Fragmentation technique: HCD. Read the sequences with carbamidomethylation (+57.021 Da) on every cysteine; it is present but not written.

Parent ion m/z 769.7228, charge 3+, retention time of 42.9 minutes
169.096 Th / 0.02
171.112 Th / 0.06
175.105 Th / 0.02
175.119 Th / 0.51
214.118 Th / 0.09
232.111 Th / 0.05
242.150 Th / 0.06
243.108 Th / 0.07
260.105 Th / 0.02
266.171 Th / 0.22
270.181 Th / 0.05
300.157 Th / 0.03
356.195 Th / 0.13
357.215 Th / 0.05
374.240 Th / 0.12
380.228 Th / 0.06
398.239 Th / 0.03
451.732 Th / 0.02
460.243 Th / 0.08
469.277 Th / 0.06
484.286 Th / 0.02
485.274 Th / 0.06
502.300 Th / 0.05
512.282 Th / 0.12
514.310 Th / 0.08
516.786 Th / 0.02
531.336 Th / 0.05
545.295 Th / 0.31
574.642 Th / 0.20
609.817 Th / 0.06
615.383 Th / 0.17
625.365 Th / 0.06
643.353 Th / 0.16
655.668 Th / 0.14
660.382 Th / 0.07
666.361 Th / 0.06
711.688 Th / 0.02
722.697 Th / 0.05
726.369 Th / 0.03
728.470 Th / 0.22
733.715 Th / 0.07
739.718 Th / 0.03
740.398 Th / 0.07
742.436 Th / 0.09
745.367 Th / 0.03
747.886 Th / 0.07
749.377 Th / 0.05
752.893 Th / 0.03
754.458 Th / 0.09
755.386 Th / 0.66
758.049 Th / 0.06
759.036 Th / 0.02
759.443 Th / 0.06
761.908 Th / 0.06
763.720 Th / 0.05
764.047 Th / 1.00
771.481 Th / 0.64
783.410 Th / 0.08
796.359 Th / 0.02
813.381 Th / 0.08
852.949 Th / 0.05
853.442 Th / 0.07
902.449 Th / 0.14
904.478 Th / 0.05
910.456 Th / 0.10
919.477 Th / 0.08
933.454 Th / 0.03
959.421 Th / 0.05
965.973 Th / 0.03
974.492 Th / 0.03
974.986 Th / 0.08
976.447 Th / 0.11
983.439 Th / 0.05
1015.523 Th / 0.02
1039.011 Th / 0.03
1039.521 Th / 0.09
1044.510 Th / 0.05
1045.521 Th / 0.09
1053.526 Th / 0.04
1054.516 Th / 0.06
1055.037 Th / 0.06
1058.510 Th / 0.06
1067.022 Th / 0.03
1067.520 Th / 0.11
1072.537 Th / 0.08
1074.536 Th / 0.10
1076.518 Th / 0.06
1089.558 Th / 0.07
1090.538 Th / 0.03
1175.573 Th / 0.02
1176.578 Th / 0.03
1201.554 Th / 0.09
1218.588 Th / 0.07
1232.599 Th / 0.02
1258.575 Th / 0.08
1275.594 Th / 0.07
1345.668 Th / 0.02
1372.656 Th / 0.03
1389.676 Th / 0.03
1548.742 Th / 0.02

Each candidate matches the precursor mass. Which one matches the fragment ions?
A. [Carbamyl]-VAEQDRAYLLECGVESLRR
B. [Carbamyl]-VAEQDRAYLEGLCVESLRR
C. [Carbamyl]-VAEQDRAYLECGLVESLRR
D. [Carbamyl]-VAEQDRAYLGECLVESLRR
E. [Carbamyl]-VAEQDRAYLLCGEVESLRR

[Carbamyl]-VAEQDRAYLEGLCVESLRR, choice B.

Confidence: very high, 99%
Assigned peaks:
171.112 internal GL
175.119 y1
214.118 b2
232.111 internal CV-CO
260.105 internal CV
266.171 y4++
300.157 internal LEG
380.228 y6++
451.732 y7-NH3++
460.243 y7++
514.310 y4-NH3
516.786 y8++
531.336 y4
545.295 y9++
609.817 y10++
643.353 y5-NH3
655.668 y16+++
660.382 y5
666.361 y11++
747.886 y12++
759.443 y6
763.720 precursor-H2O+++
764.047 precursor-NH3+++
783.410 y13++
796.359 b7-NH3
813.381 b7
852.949 y14-NH3++
902.449 y7-NH3
910.456 y15-NH3++
919.477 y7
959.421 b8-NH3
974.492 y16-NH3++
976.447 b8
1039.011 y17-NH3++
1058.510 b18-NH3++
1067.022 b18++
1074.536 y18-NH3++
1201.554 b10-NH3
1258.575 b11-NH3
1275.594 b11